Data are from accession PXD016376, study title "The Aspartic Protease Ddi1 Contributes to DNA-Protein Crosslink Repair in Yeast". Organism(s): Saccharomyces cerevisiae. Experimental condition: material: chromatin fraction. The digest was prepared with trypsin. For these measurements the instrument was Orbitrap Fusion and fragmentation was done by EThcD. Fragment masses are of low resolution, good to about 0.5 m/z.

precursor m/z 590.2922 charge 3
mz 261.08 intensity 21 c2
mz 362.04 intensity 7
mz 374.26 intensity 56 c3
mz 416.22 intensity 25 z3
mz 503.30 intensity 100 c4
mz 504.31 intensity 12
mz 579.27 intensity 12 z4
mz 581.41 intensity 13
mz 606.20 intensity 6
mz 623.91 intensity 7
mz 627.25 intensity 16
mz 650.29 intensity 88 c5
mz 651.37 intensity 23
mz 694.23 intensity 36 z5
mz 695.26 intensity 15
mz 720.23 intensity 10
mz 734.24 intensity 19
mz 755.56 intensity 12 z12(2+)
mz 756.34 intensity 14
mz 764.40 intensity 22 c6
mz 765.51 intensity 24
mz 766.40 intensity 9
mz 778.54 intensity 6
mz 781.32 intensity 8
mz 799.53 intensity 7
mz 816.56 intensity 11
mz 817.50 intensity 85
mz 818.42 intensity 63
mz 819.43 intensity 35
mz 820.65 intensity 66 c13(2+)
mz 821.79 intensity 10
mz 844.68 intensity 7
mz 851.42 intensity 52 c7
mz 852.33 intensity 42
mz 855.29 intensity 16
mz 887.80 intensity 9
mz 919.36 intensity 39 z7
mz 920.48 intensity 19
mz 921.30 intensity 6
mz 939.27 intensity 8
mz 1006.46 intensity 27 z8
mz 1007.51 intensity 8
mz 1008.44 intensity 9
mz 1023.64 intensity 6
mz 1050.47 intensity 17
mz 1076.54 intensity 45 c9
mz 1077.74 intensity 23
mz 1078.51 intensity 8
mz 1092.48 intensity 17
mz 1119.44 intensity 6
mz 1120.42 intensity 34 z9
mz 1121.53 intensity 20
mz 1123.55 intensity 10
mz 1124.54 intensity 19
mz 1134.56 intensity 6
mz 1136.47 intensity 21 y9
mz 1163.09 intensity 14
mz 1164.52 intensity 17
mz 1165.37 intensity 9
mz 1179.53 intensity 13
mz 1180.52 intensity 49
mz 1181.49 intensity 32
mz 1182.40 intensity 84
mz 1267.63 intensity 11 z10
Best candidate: RSLEFNSQPDYREK
Certainty: 99%
Modified residues: none; Molecular formula: C76H117N23O26; Explained intensity: 43%; Bonds covered: 10 of 13; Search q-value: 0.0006; From protein: Ketol-acid reductoisomerase, mitochondrial (ILV5, P06168); Organism: Saccharomyces cerevisiae; Measured neutral mass: 1767.855 Da; Residues the ladder does not order: R1-S2, Q8-P9, R12-E13